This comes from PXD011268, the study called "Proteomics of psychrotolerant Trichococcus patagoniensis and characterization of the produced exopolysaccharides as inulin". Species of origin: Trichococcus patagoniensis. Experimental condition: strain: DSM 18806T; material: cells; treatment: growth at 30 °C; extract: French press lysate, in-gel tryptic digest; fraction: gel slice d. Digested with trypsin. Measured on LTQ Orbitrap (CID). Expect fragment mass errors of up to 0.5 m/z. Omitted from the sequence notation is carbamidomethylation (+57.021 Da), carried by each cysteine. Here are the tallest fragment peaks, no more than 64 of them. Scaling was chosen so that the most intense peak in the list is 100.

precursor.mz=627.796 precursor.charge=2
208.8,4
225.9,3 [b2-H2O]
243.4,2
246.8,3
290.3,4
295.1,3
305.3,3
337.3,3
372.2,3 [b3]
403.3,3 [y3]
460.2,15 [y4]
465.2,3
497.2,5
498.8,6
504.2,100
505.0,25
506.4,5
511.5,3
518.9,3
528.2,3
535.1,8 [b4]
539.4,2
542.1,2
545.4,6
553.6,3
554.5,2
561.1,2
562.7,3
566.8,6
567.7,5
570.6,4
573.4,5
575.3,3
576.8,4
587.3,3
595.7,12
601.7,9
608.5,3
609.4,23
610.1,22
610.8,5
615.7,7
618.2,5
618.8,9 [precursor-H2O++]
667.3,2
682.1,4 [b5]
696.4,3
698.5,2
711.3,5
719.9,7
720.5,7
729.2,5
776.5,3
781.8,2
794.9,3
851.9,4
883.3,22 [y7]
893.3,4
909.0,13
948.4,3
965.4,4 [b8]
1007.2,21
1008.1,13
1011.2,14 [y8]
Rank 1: NEQYM[Oxidation]LGLDR
Conf.: very high
PTMs: oxidation on M5
Molecular formula: C52H83N15O19S
Share of listed intensity explained: 17%
Bond coverage: 7 of 9
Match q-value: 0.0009
Protein's organism: Trichococcus patagoniensis
Precursor neutral mass: 1253.577 Da